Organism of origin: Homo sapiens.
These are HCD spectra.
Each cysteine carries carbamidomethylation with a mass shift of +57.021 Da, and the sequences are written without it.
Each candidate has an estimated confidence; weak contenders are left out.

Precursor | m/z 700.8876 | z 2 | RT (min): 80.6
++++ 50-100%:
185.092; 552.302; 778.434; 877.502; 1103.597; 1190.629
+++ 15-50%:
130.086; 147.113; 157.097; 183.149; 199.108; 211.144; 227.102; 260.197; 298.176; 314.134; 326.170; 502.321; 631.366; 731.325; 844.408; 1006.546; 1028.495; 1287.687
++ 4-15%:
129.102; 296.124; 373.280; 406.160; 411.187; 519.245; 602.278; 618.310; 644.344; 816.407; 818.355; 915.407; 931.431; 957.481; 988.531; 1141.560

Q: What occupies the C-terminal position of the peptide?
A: Lysine, K.

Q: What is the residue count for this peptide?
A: 12 residues in total.

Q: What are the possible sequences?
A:
1. IPSPEVFEELIK (0.99)

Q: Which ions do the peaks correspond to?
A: y(1) +K = 147.113; y(2) +I = 260.197; y(3) +L = 373.280; y(4) +E = 502.321; y(5) +E = 631.366; y(6) +F = 778.434; y(7) +V = 877.502; y(8) +E = 1006.546; y(9) +P = 1103.597; y(9)++ = 552.302; y(10) +S = 1190.629; y(11) +P = 1287.687; y(11)++ = 644.344; b(2) +IP = 211.144; b(3) +S = 298.176; b(9) = 1028.495; y(1)-H2O = 129.102; y(1)-NH3 = 130.086; y(8)-H2O = 988.531; a(2) = 183.149; int. PS-CO = 157.097; int. PS = 185.092; int. PE-CO = 199.108; int. PE = 227.102; int. SPE-H2O = 296.124; int. SPE = 314.134; int. PEV = 326.170; int. FEE = 406.160; int. PSPE = 411.187; int. FEEL = 519.245; int. PEVFE = 602.278; int. PEVFEE = 731.325